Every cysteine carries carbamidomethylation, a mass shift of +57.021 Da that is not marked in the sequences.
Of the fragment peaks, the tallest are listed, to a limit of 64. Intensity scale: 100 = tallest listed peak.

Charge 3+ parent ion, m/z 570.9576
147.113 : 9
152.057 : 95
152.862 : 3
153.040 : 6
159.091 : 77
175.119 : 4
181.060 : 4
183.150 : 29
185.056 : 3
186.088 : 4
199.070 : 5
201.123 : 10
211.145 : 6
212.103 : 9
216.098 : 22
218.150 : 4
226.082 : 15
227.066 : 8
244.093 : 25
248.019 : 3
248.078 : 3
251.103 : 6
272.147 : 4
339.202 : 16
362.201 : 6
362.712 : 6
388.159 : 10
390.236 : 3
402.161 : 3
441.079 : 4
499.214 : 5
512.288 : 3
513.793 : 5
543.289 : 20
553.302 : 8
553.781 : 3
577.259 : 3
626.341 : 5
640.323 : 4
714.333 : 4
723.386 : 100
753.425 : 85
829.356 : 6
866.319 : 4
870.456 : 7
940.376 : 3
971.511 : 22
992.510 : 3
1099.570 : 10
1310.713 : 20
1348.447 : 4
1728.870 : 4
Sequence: NEGTPIQTFPNSLHR - 0.99
Modified residues: none
Elemental formula: C74H115N23O24
Monoisotopic mass: 1709.8485 Da
Precursor error: +1.4 ppm
Matched intensity: 34%
Bonds covered: 10 of 14
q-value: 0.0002
Protein: Cyclin-dependent kinase 8 (cdk-8, P90866)
Residues the ladder does not order: N1-E2, G3-T4, S12-H14
Interpreted peaks:
mz,ion
175.12,y1
216.10,a2
226.08,b2-H2O
227.07,b2-NH3
244.09,b2
339.20,int PIQ
362.20,y6++
402.16,b4
499.21,b5
512.29,y4
626.34,y5
723.39,y6
870.46,y7
971.51,y8
1099.57,y9

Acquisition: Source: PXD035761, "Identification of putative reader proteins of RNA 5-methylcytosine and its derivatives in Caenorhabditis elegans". Origin (species): Caenorhabditis elegans. Experimental condition: material: whole worm lysate, RNA bait pulldown; time: gravid adult; medium: NGM plates with E. coli HB101. For digestion, trypsin was used. Spectra from Q Exactive. Note that fragments of known charge are reported as if singly charged.